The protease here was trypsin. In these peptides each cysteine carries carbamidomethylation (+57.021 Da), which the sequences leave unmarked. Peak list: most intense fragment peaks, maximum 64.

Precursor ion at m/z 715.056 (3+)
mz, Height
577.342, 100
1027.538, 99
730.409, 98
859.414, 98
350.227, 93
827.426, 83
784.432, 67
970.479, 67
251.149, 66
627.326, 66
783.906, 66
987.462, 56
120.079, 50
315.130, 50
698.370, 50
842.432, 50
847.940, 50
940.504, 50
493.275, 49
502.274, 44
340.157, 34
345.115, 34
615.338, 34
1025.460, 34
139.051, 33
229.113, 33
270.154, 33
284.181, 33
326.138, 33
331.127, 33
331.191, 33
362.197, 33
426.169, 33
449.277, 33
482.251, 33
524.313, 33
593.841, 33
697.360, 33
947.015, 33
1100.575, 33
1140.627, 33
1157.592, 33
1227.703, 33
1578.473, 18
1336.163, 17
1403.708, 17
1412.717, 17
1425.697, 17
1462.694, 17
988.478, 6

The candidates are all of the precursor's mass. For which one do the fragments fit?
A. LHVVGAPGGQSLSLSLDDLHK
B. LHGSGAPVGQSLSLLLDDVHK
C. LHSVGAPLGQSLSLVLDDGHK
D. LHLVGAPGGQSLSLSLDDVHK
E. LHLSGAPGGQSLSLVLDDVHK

(A)
Counting the matched b and y ions gives 17 for A, 3 for B, 4 for C, 3 for D and 3 for E.

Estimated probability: 0.99
Annotated peaks:
251.15: b2
284.18: y2
340.16: internal-PGGQ
350.23: b3
362.20: y6-NH3++
449.28: b4
493.28: b11-H2O++
502.27: b11++
577.34: b6
627.33: y5
698.37: y13-NH3++
783.91: y15++
827.43: y7
847.94: y17++
940.50: y8
947.02: y19++
1027.54: y9
1140.63: y10
1227.70: y11
1403.71: b15
1412.72: y13